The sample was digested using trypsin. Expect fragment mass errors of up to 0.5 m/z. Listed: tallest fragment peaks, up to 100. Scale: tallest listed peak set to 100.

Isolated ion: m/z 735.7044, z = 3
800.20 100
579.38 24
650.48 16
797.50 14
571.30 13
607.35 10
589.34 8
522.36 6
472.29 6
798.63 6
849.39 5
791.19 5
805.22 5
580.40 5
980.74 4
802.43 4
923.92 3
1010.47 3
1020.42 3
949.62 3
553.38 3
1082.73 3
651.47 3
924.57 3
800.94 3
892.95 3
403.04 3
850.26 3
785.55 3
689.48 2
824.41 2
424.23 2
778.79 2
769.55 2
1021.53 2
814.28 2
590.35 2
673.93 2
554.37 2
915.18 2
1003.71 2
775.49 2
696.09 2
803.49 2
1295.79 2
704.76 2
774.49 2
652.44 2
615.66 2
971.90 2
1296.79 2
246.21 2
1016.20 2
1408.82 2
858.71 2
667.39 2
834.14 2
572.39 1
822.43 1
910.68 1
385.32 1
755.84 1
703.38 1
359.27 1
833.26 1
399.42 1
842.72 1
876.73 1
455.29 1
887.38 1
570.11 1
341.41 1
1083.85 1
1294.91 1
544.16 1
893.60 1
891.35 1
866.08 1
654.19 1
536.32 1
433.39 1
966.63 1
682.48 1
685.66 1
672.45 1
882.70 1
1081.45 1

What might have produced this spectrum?
SVSFSVPTGNFGDIFAGYLAR
How sure: near certain

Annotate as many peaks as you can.
y4 (522.36), y5 (579.38), y6 (650.48), y7 (797.50), y10 (1082.73), y15^2 (800.20), y16^2 (849.39), y17^2 (892.95), b6 (607.35), b18^2 (923.92), b19^2 (980.74), b6-H2O (589.34), b11-H2O^2 (553.38), b15-H2O^2 (769.55), y5 iso1 (580.40), b6-H2O iso1 (590.35), y6 iso1 (651.47), y7 iso1 (798.63), y10 iso1 (1083.85)

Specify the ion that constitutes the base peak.
For m/z 800.20, the assignment is y15^2: the last 15 residues (PTGNFGDIFAGYLAR), charge 2+.

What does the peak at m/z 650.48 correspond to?
At m/z 650.48 the ion is y6, which denotes the last 6 residues (AGYLAR), charge 1+.

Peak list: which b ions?
b6, b18 and b19.